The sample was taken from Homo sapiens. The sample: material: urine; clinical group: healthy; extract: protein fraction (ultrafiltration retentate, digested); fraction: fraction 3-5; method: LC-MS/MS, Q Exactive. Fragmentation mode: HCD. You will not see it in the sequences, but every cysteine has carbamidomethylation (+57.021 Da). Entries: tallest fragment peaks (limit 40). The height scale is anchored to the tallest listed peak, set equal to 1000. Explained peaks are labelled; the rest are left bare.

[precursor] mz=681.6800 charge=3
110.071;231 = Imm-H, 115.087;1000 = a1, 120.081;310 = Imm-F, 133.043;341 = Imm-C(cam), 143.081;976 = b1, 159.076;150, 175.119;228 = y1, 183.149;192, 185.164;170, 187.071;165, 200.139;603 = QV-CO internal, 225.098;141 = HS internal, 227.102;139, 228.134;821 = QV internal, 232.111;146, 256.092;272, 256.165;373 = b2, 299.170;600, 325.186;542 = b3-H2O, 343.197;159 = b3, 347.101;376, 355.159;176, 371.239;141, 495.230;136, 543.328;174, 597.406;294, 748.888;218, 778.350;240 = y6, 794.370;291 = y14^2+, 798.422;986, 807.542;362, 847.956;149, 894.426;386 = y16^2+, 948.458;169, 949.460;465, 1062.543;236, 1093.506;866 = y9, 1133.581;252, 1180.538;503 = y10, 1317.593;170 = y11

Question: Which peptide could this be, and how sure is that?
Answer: (carb)-VLSIAQAHSPAFSCEQVR, high, 90%

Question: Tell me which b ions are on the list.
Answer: b1, b2 and b3.

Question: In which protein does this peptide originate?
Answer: Monocyte differentiation antigen CD14 (CD14, P08571), residues 174 to 191.